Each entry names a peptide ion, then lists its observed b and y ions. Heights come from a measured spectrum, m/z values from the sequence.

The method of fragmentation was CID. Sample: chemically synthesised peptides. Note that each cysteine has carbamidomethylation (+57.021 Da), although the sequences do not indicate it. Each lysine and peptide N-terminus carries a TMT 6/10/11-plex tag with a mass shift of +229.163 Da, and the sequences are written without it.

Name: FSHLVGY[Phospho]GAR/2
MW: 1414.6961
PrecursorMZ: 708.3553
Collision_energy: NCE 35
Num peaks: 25
246.156 3 y2
302.118 2 y5^2+
303.178 10 y3
377.239 71 b1
407.245 5 b5^2+
435.755 20 b6^2+
464.271 53 b2
476.724 4 y8^2+
520.240 10 y9^2+
546.207 20 y4
557.270 19 b7^2+
585.781 33 b8^2+
601.330 100 b3
603.229 97 y5
621.299 30 b9^2+
702.297 38 y6
714.414 55 b4
813.482 92 b5
815.381 73 y7
870.503 13 b6
952.440 68 y8
1039.472 86 y9
1113.533 13 b7
1170.555 10 b8
1241.592 46 b9

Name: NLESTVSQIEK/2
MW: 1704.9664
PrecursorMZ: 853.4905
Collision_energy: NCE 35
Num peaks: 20
344.213 43 b1
376.276 52 y1
457.297 39 b2
505.318 47 y2
586.340 75 b3
618.402 44 y3
673.372 27 b4
746.461 23 y4
774.419 56 b5
833.493 100 y5
873.488 43 b6
932.561 32 y6
960.520 24 b7
1033.609 26 y7
1088.578 31 b8
1120.641 80 y8
1201.663 30 b9
1249.684 42 y9
1330.705 32 b10
1362.768 20 y10

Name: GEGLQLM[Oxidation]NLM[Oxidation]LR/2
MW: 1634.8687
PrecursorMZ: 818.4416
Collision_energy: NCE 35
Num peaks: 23
287.192 9 b1
288.203 9 y2
405.204 1 y6^2+
416.234 71 b2
435.238 8 y3
473.256 15 b3
548.323 10 y4
582.317 4 y9^2+
586.340 43 b4
662.365 16 y5
714.398 67 b5
809.401 100 y6
827.482 40 b6
922.485 23 y7
974.518 23 b7
1050.543 28 y8
1088.561 15 b8
1163.628 6 y9
1201.645 26 b9
1220.649 60 y10
1348.680 15 b10
1349.692 11 y11
1461.764 21 b11

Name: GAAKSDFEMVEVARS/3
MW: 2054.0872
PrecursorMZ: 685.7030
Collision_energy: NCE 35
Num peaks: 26
287.192 1 b1
330.687 1 y6^2+
358.229 2 b2
393.766 2 b4^2+
429.266 2 b3
432.257 9 y4
437.282 3 b5^2+
494.795 100 b6^2+
561.299 4 y5
568.329 8 b7^2+
632.851 46 b8^2+
635.293 2 y11^2+
660.367 3 y6
698.371 23 b9^2+
747.905 16 b10^2+
791.408 8 y7
812.426 45 b11^2+
813.922 13 y12^2+
849.440 3 y13^2+
861.960 11 b12^2+
884.959 3 y14^2+
897.479 5 b13^2+
920.451 3 y8
1067.519 29 y9
1182.546 1 y10
1269.578 2 y11

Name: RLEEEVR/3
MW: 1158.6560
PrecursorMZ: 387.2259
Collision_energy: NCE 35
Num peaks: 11
175.119 13 y1
193.639 4 b1^2+
250.181 1 b2^2+
274.187 48 y2
314.703 10 b3^2+
379.224 13 b4^2+
403.230 7 y3
443.745 100 b5^2+
493.279 18 b6^2+
532.273 11 y4
661.315 1 y5

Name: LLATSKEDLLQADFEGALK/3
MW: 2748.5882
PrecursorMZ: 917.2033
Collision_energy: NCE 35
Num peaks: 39
343.254 7 b1
376.276 13 y1
456.338 9 b2
489.360 12 y2
527.375 6 b3
536.860 5 b6^2+
560.397 6 y3
601.381 8 b7^2+
617.418 30 y4
628.423 3 b4
658.895 100 b8^2+
715.455 32 b5
746.461 15 y5
771.979 43 b10^2+
836.008 59 b11^2+
871.527 28 b12^2+
893.529 40 y6
929.040 61 b13^2+
1002.575 18 b14^2+
1008.556 21 y7
1018.077 5 y14^2+
1061.593 7 y15^2+
1067.096 40 b15^2+
1079.593 21 y8
1095.607 13 b16^2+
1112.117 9 y16^2+
1131.125 26 b17^2+
1147.636 15 y17^2+
1187.667 13 b18^2+
1201.756 2 b7
1204.178 18 y18^2+
1207.652 11 y9
1316.783 3 b8
1320.736 4 y10
1429.867 3 b9
1433.820 17 y11
1542.951 3 b10
1548.847 2 y12
1677.890 1 y13

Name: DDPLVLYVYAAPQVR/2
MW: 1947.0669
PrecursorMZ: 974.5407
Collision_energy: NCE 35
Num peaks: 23
345.197 12 b1
460.224 81 b2
499.299 7 y4
557.277 3 b3
570.336 5 y5
641.373 6 y6
670.361 12 b4
769.429 21 b5
804.436 17 y7
882.513 16 b6
903.505 13 y8
1045.577 12 b7
1066.568 23 y9
1144.645 11 b8
1179.652 30 y10
1278.720 10 y11
1307.708 5 b9
1378.746 6 b10
1391.805 2 y12
1449.783 8 b11
1488.857 100 y13
1603.884 7 y14
1773.962 1 b14

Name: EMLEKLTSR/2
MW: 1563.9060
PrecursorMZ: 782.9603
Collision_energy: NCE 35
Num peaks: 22
262.151 5 y2
359.213 36 b1
363.199 8 y3
417.274 17 y5^2+
476.283 18 y4
481.795 4 y6^2+
490.253 31 b2
538.337 5 y7^2+
545.323 15 b5^2+
601.865 15 b6^2+
603.337 100 b3
652.388 34 b7^2+
695.904 53 b8^2+
732.380 77 b4
833.541 70 y5
962.583 20 y6
1075.667 25 y7
1089.638 15 b5
1202.722 10 b6
1206.708 40 y8
1303.770 8 b7
1390.802 29 b8

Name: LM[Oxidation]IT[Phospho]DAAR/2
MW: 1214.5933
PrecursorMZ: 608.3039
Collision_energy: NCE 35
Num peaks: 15
175.119 5 y1
246.156 5 y2
317.193 46 y3
343.254 100 b1
363.663 1 y6^2+
432.220 36 y4
437.180 7 y7^2+
490.290 11 b2
603.374 1 b3
726.318 3 y6
784.388 5 b4
873.354 18 y7
899.415 23 b5
970.452 4 b6
1041.489 21 b7

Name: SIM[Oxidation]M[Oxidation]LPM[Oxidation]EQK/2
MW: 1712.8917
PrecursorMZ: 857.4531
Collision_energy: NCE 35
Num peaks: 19
317.202 12 b1
376.276 25 y1
430.286 23 b2
504.334 42 y2
577.322 12 b3
633.377 15 y3
642.814 4 y8^2+
699.356 2 y9^2+
724.357 21 b4
780.412 31 y4
837.441 69 b5
877.465 100 y5
990.549 25 y6
1081.529 4 b7
1137.585 10 y7
1210.572 23 b8
1284.620 10 y8
1338.630 10 b9
1397.704 4 y9

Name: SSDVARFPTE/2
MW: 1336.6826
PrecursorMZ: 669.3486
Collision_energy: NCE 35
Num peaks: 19
249.108 3 y2
317.202 3 b1
346.161 10 y3
404.234 4 b2
423.238 36 b6^2+
493.229 9 y4
496.772 16 b7^2+
519.261 100 b3
545.298 5 b8^2+
595.822 14 b9^2+
618.330 12 b4
649.330 5 y5
689.367 8 b5
720.367 7 y6
819.436 99 y7
845.468 7 b6
934.463 6 y8
992.536 2 b7
1021.495 6 y9

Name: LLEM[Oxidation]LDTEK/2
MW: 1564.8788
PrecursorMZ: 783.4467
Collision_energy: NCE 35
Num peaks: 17
343.254 26 b1
376.276 31 y1
456.338 23 b2
491.260 1 y6^2+
505.318 11 y2
585.381 36 b3
606.366 100 y3
721.393 20 y4
732.416 11 b4
834.477 15 y5
845.500 7 b5
960.527 49 b6
981.512 12 y6
1061.575 5 b7
1110.555 8 y7
1190.618 19 b8
1223.639 13 y8

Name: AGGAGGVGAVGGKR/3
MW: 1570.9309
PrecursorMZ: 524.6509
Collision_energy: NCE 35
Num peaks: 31
175.119 17 y1
295.203 2 y3^2+
301.207 16 b1
323.714 7 y4^2+
358.229 11 b2
373.248 11 y5^2+
408.766 8 y6^2+
415.250 10 b3
437.277 17 y7^2+
486.287 21 b4
532.377 2 y2
543.309 22 b5
543.833 9 y10^2+
579.351 13 y11^2+
589.398 10 y3
600.330 59 b6
607.862 26 y12^2+
636.373 73 y13^2+
646.420 27 y4
699.399 100 b7
745.488 10 y5
756.420 28 b8
816.525 4 y6
827.457 36 b9
873.547 19 y7
926.526 6 b10
972.615 2 y8
983.547 1 b11
1029.637 2 y9
1040.569 1 b12
1086.658 3 y10